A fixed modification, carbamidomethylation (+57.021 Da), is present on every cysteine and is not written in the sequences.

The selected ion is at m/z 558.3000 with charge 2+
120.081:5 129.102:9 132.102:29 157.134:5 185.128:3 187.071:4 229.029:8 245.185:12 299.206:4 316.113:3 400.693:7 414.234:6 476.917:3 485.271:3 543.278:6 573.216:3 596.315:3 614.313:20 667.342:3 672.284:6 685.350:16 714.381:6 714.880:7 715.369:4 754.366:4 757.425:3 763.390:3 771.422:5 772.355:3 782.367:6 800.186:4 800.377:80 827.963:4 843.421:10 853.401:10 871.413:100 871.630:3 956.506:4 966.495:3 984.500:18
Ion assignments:
* 132.102 = y1 +L
* 245.185 = y2 +L
* 299.206 = b3 +KAV
* 414.234 = b4 +D
* 543.278 = b5 +E
* 614.313 = b6 +A
* 685.350 = b7 +A
* 800.377 = b8 +D
* 400.693 = b8²⁺
* 871.413 = b9 +A
* 984.500 = b10 +L
* 667.342 = b7-H2O
* 782.367 = b8-H2O
* 853.401 = b9-H2O
* 966.495 = b10-H2O
* 843.421 = a9
* 956.506 = a10
* 157.134 = int. AL-CO
* 185.128 = int. AL
* 187.071 = int. AD
* 316.113 = int. DEA
Assignment: KAVDEAADALL (99%)
Mods: none
Formula: C48H82N12O18
Theoretical neutral mass: 1114.5870 Da
Precursor error: -1.4 ppm
Explained intensity: 80%
Cleavages seen: 8 of 10
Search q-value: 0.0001
Neutral mass: 1114.585 Da

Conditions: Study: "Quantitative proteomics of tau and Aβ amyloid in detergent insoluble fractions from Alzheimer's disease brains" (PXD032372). Source organism: Homo sapiens. Peptides were produced with Lys-N as the protease. Setup: Orbitrap Eclipse, HCD.